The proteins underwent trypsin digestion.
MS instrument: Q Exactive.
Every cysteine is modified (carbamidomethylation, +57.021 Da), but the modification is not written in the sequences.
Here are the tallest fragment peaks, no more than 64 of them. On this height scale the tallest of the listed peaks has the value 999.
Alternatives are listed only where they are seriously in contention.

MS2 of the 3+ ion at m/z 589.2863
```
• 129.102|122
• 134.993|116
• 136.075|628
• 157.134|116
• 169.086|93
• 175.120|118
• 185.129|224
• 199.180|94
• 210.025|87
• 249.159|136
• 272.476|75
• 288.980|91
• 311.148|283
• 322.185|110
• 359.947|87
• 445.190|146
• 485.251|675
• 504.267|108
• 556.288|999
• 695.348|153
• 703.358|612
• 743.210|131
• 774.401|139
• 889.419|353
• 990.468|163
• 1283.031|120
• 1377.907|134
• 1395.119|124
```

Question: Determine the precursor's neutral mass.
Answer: Applying (m/z − 1.00728) × 3 yields 1764.837 Da.

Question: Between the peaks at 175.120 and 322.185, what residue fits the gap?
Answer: With a residue mass of 147.068, phenylalanine (F) matches the gap of 147.065.

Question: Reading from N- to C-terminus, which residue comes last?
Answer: The residue is arginine (R).

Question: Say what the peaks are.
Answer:
- y1 +R, 175.120
- y2 +F, 322.185
- y3 +Y, 485.251
- y4 +A, 556.288
- y5 +F, 703.358
- y6 +A, 774.401
- y7 +D, 889.419
- y8 +T, 990.468
- b2 +IA, 185.129
- a2, 157.134
- int VTED, 445.190
- immonium Y, 136.075

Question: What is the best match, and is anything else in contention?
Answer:
- IAVTEDFTDAFAYFR | 99%

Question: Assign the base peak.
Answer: m/z 556.288: y4, the last 4 residues (AYFR), charge 1+.